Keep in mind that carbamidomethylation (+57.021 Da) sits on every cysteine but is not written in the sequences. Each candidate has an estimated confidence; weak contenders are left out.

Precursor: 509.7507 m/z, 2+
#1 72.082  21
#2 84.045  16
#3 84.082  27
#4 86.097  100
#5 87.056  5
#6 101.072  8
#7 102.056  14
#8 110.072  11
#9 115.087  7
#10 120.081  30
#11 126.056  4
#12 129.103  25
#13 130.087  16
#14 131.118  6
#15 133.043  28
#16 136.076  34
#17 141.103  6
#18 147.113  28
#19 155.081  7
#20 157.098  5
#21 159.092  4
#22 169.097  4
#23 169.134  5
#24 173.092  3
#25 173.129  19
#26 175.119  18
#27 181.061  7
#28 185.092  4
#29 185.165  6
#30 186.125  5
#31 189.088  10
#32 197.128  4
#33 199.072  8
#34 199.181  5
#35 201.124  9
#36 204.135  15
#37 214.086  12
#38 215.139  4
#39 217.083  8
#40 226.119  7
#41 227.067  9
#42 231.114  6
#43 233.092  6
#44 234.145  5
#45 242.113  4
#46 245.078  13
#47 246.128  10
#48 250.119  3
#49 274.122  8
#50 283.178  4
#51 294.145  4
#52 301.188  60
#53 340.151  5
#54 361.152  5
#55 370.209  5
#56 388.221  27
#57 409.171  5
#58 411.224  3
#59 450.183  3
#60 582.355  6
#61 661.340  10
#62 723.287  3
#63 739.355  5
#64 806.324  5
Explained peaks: 147.11 y1, 204.14 y2, 301.19 y3, 388.22 y4, 661.34 y6, 245.08 b2, 129.10 y1-18, 130.09 y1-17, 186.13 y2-18, 283.18 y3-18, 370.21 y4-18, 227.07 b2-18, 340.15 b3-18, 102.06 a1, 217.08 a2, 155.08 int(PG), 157.10 int(SP-28), 173.13 int(IS-28), 185.09 int(SP), 201.12 int(IS), 242.11 int(SPG), 246.13 int(LC-28), 274.12 int(LC), 361.15 int(CIS), 84.05 E-18 immonium, 84.08 K-17 immonium, 86.10 L/I immonium, 133.04 C(cam) immonium
First choice: EDLCISPGK
Posterior probability: 99%
Modifications: only the fixed ones | Chemical formula: C42H71N11O16S | Error: +6.6 ppm | Matched intensity: 63% | Backbone bonds with an ion: 6 of 8 | Source protein: Exosome complex component RRP43 (EXOSC8, Q96B26) | Position in protein: 122-130 | Protein's organism: Homo sapiens | Precursor neutral mass: 1017.487 Da | Residues whose order the peaks leave open: E1-D2, C4-I5

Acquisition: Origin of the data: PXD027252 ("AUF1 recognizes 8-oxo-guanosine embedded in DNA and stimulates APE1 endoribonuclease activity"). Sample species: Homo sapiens. Enzyme used for proteolysis: trypsin. Fragmentation by HCD; spectra measured on Q Exactive.